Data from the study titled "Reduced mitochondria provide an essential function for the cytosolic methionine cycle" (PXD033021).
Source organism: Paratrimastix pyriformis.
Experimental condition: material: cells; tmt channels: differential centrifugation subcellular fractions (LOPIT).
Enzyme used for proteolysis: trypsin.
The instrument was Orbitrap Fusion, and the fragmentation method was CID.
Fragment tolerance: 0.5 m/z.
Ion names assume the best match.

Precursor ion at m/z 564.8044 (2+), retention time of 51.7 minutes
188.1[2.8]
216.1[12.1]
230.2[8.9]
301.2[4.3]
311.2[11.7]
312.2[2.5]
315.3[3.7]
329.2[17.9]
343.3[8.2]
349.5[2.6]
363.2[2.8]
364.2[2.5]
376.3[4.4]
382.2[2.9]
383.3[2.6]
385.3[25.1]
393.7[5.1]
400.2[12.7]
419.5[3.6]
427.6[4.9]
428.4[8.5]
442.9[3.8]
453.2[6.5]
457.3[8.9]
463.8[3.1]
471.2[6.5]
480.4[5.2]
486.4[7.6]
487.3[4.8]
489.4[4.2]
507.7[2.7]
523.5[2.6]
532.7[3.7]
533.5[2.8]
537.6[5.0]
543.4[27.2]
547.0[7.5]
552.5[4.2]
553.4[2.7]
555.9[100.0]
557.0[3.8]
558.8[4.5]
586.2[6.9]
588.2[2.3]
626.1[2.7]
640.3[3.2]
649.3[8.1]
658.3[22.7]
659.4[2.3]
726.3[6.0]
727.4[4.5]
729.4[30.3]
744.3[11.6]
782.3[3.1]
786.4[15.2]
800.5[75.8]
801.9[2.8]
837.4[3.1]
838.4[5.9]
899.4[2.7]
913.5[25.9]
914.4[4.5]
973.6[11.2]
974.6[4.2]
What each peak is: y3+ +PLR = 385.3 | y4+ +T = 486.4 | y5+ +G = 543.4 | y6+ +D = 658.3 | y7+ +A = 729.4 | y8+ +A = 800.5 | y9+ +I = 913.5 | y9++ = 457.3 | b2+ +NT = 216.1 | b3+ +I = 329.2 | b4+ +A = 400.2 | b5+ +A = 471.2 | b6+ +D = 586.2 | b8+ +GT = 744.3 | y6-H2O+ = 640.3 | y8-H2O+ = 782.3 | b3-H2O+ = 311.2 | b4-H2O+ = 382.2 | b5-H2O+ = 453.2 | b8-H2O+ = 726.3 | a2+ = 188.1 | a3+ = 301.2 | precursor-H2O++ = 555.9 | y6+ iso1 = 659.4 | y9+ iso1 = 914.4
Match: NTIAADGTPLR
Chance of being right: 0.99
Mods: none | Monoisotopic mass: 1127.5935 Da | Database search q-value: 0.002 | Protein: Phosphatidylethanolamine N-methyltransferase (PAPYR_4904, A0ABQ8UNN4) | Location: 97-107 | Taxon: Paratrimastix pyriformis | Neutral mass: 1127.594 Da | Stretches of unproven order: N1-T2, P9-R11